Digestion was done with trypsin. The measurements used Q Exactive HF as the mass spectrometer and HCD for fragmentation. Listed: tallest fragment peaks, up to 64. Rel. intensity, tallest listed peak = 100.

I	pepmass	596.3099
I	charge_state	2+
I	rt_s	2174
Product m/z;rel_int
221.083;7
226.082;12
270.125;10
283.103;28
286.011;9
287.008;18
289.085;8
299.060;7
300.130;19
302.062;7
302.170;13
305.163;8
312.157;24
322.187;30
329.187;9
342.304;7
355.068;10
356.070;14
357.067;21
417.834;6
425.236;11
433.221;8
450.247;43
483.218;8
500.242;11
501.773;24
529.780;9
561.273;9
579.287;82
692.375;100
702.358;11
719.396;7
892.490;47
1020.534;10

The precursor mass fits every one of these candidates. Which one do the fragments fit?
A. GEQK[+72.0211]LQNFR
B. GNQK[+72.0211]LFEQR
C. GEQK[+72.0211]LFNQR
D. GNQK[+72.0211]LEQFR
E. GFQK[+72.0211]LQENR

D, i.e. GNQK[+72.0211]LEQFR. Counting the matched b and y ions gives 1 for A, 6 for B, 0 for C, 8 for D and 0 for E.

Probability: 90%
Marked peaks: {"283.103": "b3-NH3", "300.130": "b3", "305.163": "y2-NH3", "322.187": "y2", "433.221": "y3-NH3", "450.247": "y3", "483.218": "b4-NH3", "500.242": "b4", "501.773": "y7-H2O^2", "561.273": "y4-H2O", "579.287": "y4", "692.375": "y5", "892.490": "y6", "1020.534": "y7"}